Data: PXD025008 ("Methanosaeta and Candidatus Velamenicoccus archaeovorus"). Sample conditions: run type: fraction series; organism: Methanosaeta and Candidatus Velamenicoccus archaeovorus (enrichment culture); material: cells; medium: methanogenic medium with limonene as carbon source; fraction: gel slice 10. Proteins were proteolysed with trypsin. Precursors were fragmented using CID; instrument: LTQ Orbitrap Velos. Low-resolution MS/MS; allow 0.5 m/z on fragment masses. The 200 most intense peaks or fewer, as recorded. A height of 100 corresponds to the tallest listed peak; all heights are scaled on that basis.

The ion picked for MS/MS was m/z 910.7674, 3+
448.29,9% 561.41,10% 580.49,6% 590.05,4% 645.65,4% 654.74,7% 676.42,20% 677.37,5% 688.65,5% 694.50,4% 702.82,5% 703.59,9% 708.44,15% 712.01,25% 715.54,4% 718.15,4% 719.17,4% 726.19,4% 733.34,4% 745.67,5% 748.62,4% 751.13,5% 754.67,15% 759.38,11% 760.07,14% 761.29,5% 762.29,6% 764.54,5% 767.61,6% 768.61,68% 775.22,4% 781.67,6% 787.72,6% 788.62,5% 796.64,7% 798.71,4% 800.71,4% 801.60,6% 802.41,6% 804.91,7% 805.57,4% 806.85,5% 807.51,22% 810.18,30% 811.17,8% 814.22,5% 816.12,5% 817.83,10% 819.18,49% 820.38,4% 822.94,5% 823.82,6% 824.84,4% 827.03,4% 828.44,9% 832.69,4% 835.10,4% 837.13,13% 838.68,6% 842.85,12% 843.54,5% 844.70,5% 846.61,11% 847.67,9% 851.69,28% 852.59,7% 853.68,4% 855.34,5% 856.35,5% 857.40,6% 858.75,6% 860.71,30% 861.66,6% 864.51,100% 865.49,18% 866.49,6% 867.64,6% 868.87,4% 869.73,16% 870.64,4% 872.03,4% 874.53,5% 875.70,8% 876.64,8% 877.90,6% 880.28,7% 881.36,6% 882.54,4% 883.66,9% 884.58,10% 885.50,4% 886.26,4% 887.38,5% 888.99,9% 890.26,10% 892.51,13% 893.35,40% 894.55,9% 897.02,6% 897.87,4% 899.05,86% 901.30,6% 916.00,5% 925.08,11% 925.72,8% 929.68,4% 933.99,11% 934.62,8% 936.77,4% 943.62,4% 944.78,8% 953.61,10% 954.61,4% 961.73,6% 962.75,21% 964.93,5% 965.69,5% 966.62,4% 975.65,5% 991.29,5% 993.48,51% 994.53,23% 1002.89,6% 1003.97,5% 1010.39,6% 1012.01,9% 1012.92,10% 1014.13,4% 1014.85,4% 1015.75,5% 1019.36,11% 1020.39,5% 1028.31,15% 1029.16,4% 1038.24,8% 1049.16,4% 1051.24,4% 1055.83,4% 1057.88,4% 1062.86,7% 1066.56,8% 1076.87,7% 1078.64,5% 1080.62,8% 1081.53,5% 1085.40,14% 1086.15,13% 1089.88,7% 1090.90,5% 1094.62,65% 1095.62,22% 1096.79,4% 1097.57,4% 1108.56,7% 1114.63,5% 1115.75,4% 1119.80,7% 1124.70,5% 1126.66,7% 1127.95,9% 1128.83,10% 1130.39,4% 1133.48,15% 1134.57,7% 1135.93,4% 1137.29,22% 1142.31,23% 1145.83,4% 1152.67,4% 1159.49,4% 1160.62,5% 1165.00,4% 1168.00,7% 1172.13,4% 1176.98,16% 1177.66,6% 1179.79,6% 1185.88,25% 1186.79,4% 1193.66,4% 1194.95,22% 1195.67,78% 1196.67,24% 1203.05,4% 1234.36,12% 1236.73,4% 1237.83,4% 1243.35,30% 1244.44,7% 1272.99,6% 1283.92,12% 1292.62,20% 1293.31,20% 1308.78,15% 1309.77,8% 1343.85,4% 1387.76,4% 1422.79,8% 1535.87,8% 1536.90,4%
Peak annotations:
- y4, 448.29
- y5, 561.41
- y6, 676.42
- y6 iso1, 677.37
- b7, 708.44
- y13^2+ or b14^2+, 712.01
- b15^2+, 768.61
- b8, 805.57
- y7, 807.51
- b16-H2O^2+, 810.18
- b16^2+, 819.18
- b17-H2O^2+, 860.71
- y8, 864.51
- y8 iso1, 865.49
- b17^2+, 869.73
- b18-H2O^2+, 925.08
- b18^2+, 933.99
- b19-H2O^2+, 953.61
- b19^2+, 962.75
- y9, 993.48
- y9 iso1, 994.53
- y19^2+, 1012.01
- b20^2+, 1028.31
- y20^2+ or a11, 1080.62
- y10, 1094.62
- y10 iso1, 1095.62
- b11, 1108.56
- y21^2+, 1137.29
- b22^2+, 1142.31
- b23^2+ or y22-H2O^2+, 1185.88
- y22^2+, 1194.95
- y11, 1195.67
- y11 iso1, 1196.67
- b24-H2O^2+, 1234.36
- b24^2+, 1243.35
- b25-H2O^2+, 1283.92
- b25^2+, 1292.62
- y12 or b13, 1308.78
- y13 or b14, 1422.79
- b15, 1535.87
- b15 iso1, 1536.90
Putative IDs:
  ADGVDLHPGVFAENLTTEGMDLSDVK, 99%
Chemical formula: C117H184N30O43S
Mass error: -1.9 ppm
Cleavages seen: 15 of 25
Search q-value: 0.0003
Order not shown by the fragments: A1-V4, L6-H7, G9-F11, A12-L15, S23-D24